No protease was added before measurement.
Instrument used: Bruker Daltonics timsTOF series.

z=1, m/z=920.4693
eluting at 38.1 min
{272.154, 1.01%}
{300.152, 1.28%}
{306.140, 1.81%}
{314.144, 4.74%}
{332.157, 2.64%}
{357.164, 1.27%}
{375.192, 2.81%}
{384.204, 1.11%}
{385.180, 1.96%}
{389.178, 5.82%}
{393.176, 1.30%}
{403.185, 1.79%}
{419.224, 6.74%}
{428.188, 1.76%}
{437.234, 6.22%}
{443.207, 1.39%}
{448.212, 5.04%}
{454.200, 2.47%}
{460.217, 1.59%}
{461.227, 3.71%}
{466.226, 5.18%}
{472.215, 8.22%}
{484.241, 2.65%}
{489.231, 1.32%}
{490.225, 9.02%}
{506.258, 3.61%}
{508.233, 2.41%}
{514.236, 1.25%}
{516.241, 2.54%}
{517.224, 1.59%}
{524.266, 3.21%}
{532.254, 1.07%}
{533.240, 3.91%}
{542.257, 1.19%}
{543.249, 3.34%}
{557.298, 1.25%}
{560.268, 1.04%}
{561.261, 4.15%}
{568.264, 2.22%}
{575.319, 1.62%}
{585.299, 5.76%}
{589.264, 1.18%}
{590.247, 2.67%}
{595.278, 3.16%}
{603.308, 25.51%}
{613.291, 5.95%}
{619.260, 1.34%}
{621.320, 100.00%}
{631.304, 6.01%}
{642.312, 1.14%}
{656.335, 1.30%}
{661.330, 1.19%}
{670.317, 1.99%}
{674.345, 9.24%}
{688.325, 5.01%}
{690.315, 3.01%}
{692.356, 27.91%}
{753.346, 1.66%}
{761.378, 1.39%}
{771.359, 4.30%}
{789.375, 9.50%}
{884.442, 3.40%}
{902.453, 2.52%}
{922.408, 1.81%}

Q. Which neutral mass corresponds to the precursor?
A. Using (m/z − 1.00728) × 1, the mass is 919.462 Da.

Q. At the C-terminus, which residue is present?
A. Leucine or isoleucine, symbol L/I.

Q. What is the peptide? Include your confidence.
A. EVAPSFGTL
How sure: almost certain, 99%
Runners-up: none close

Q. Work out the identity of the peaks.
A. y4 (437.234) | y5 (524.266) | y6 (621.320) | y7 (692.356) | b3 (300.152) | b5 (484.241) | b6 (631.304) | b7 (688.325) | b8 (789.375) | y4-H2O (419.224) | y5-H2O (506.258) | y6-H2O (603.308) | y7-H2O (674.345) | b5-H2O (466.226) | b6-H2O (613.291) | b7-H2O (670.317) | b8-H2O (771.359) | a3 (272.154) | a8 (761.378) | parent-H2O (902.453) | internal-FGT (306.140) | internal-PSF-H2O (314.144) | internal-PSF (332.157) | internal-PSFG (389.178) | internal-SFGT (393.176) | internal-PSFGT (490.225)

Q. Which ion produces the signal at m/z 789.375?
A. Assignment for m/z 789.375: b8, i.e. the first 8 residues (EVAPSFGT), charge 1+.

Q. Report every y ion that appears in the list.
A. y4, y5, y6 and y7.